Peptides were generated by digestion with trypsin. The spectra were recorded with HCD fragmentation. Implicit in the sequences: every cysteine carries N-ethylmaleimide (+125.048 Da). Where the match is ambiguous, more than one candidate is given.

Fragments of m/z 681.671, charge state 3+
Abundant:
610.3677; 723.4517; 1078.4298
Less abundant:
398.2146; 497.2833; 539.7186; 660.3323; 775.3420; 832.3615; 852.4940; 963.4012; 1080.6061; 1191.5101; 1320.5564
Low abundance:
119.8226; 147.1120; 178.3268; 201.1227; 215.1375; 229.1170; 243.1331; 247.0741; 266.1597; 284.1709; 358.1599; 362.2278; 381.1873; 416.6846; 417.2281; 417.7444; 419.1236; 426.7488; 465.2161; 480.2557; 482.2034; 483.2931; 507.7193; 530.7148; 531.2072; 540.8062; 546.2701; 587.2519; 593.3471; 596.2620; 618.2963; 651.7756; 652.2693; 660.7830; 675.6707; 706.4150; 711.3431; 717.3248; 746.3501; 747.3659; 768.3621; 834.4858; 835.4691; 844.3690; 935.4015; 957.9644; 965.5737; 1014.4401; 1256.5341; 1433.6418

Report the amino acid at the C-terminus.
K = lysine.

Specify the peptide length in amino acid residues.
17 amino acid residues.

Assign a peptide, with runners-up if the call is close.
RIM[Oxidation]ENDGMDLEIIVNHK
Confidence: 99%

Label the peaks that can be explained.
147.1120: y1 | 201.1227: int(DL-CO) | 215.1375: int(LE-CO) | 229.1170: int(DL) | 243.1331: int(LE) | 247.0741: int(MD) | 266.1597: y2-H2O | 284.1709: y2 | 358.1599: int(DLE) | 362.2278: y6(2+) | 381.1873: y3-NH3 | 398.2146: y3 | 416.6846: b7(2+) | 417.2281: b3 | 417.7444: y7-H2O(2+) | 419.1236: int(DGMD) | 426.7488: y7(2+) | 480.2557: y4-NH3 | 482.2034: b8(2+) | 483.2931: y8(2+) | 497.2833: y4 | 530.7148: b9-H2O(2+) | 531.2072: b9-NH3(2+) | 539.7186: b9(2+) | 540.8062: y9(2+) | 546.2701: b4 | 587.2519: b10-H2O(2+) | 596.2620: b10(2+) | 610.3677: y5 | 651.7756: b11-H2O(2+) | 652.2693: b11-NH3(2+) | 660.7830: b11(2+) | 675.6707: precursor-H2O(3+) | 711.3431: b6-CH4SO | 717.3248: b12(2+) | 723.4517: y6 | 768.3621: b7-CH4SO | 775.3420: b6 | 832.3615: b7 | 834.4858: y7-H2O | 835.4691: y7-NH3 | 852.4940: y7 | 935.4015: a8 | 963.4012: b8 | 965.5737: y8 | 1078.4298: b9 | 1080.6061: y9 | 1191.5101: b10 | 1320.5564: b11 | 1433.6418: b12

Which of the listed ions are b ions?
b3, b4, b6, b7, b8, b9, b10, b11 and b12.